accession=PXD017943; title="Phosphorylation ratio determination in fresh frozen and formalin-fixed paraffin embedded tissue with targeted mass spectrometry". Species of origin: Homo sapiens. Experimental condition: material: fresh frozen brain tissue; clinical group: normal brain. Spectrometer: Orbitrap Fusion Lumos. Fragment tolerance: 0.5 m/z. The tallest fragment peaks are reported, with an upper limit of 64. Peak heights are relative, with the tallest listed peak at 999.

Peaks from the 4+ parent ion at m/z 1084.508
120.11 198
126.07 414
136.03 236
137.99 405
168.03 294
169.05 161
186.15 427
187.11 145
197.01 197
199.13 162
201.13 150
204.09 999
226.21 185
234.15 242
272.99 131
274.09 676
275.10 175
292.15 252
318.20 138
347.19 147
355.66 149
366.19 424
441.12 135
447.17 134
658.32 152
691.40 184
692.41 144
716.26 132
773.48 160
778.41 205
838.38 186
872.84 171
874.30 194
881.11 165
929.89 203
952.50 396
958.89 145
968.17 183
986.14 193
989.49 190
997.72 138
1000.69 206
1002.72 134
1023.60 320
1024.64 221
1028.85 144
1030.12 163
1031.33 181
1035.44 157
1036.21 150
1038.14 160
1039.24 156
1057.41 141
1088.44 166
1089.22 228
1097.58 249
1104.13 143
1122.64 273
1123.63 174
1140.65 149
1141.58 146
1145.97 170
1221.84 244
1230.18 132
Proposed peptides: none found
Neutral mass: 4334.003 Da